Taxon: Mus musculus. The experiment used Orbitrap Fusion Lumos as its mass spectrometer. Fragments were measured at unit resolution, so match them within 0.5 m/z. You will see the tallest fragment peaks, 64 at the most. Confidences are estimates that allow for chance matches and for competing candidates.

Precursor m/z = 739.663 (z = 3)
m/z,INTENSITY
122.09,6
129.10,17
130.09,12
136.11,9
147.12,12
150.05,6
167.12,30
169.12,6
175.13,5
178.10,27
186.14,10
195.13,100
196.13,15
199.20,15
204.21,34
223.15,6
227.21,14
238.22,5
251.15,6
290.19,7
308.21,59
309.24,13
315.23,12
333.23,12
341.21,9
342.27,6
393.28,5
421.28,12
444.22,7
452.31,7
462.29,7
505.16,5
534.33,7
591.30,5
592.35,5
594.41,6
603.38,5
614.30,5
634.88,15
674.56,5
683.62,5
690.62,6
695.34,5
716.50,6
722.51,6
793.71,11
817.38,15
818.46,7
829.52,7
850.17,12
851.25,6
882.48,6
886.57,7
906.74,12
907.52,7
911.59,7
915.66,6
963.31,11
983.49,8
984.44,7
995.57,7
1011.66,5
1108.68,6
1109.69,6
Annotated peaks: [(195.13, "b(2)"), (308.21, "b(3)"), (204.21, "y(2)"), (167.12, "a(2) or y(3)++"), (178.10, "b(2)-NH3"), (129.10, "y(1)-H2O"), (817.38, "y(7)"), (634.88, "y(11)-H3PO4++"), (906.74, "y(16)-H3PO4++"), (315.23, "y(3)-H2O"), (147.12, "y(1)"), (850.17, "y(15)-H3PO4++"), (333.23, "y(3)"), (421.28, "b(4)"), (793.71, "y(14)-H3PO4++"), (963.31, "y(17)-H3PO4++"), (186.14, "y(2)-H2O"), (983.49, "y(9)-H3PO4"), (290.19, "b(3)-H2O"), (534.33, "b(5)"), (462.29, "y(4)"), (829.52, "b(15)-H3PO4++"), (818.46, "y(7) isotope"), (393.28, "a(4)"), (591.30, "y(5)")]
Best match: GHLLLDSDERPS(+79.97)PEEEEGK, probability 99%
PTMs: phosphorylation on S12 | Calculated monoisotopic mass: 2215.9634 Da | Intensity explained: 62% | Cleavages seen: 10 of 18 | Species: Mus musculus | Neutral mass: 2215.967 Da | Order taken from the database: G1-H2, D6-S12, P13-E14